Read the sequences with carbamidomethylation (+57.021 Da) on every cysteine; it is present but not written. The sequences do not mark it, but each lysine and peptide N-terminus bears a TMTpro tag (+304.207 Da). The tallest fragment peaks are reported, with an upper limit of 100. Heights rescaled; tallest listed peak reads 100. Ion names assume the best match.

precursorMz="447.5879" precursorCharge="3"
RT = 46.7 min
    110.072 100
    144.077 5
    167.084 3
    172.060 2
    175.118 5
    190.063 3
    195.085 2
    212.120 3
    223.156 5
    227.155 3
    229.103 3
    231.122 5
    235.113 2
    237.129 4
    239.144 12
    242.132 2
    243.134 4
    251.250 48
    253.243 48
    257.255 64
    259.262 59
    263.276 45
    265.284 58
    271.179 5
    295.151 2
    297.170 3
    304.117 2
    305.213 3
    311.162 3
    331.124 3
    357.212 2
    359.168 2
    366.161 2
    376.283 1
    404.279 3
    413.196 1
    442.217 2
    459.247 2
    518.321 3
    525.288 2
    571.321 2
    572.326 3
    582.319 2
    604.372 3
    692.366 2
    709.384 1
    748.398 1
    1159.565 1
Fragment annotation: 110.072 imm. H | 175.118 y1+ | 604.372 a3+ | 572.326 y4+ | 518.321 b2+ | 404.279 b1+ | 305.213 tag ion | 459.247 y3+ | 692.366 y5-NH3+ | 295.151 y2-NH3+ | 442.217 y3-NH3+ | 376.283 a1+ | 709.384 y5+
Possible identities: {"VNNHLFHR": "99%"}
Modified residues: only the fixed ones
Elemental formula: C54[13C]7H94N18[15N]2O14
Share of listed intensity explained: 24%
Bonds covered: 6 of 7
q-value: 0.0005
Order not shown by the fragments: F6-H7

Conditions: The sample was obtained from Cricetulus griseus. Experimental condition: run type: fraction series; strain: CHO-K1 GS; material: cells; extract: tryptic peptides, high pH reversed-phase fraction; fraction: fraction 4. The sample was digested using trypsin. Data acquired on timsTOF Pro.